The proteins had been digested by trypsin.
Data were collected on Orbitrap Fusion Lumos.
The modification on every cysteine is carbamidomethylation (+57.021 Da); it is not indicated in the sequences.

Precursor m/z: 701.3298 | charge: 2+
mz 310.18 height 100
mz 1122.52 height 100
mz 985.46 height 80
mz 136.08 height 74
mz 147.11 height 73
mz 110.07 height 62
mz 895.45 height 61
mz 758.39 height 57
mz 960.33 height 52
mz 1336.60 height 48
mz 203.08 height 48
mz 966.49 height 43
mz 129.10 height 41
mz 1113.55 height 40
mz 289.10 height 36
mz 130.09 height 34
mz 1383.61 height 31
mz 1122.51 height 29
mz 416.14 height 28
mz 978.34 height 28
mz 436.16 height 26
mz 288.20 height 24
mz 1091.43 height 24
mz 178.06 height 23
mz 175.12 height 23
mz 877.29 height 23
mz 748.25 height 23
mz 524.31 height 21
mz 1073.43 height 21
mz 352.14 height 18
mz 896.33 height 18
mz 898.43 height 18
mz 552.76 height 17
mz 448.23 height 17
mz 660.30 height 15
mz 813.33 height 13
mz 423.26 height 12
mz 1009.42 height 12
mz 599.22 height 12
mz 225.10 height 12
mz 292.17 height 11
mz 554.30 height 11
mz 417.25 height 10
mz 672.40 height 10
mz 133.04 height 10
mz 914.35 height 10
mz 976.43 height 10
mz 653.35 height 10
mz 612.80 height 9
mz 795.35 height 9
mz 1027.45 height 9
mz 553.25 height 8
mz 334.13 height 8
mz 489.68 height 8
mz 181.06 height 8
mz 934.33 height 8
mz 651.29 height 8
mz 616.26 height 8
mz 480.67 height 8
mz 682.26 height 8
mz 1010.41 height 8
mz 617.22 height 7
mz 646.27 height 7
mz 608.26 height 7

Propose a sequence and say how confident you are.
CQFAHGFHELR
How sure: 0.99

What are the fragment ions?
{"y1+": 175.12, "y2+": 288.20, "y3+": 417.25, "y4+": 554.30, "y6+": 758.39, "y7+": 895.45, "y7++": 448.23, "y8+": 966.49, "y9+": 1113.55, "b2+": 289.10, "b3+": 436.16, "y10-NH3++": 612.80, "a1+": 133.04, "imm H": 110.07}
Likely co-fragmented peptide: M[+15.9949]MHSNMETLYK [z=2] - y1+ 147.11, y2+ 310.18, b3+ 416.14, y3+ 423.26, y4+ 524.31, y5+ 653.35, b6+ 748.25, b7+ 877.29, y7+ 898.43, b8+ 978.34, y8+ 985.46, b9+ 1091.43, y9+ 1122.52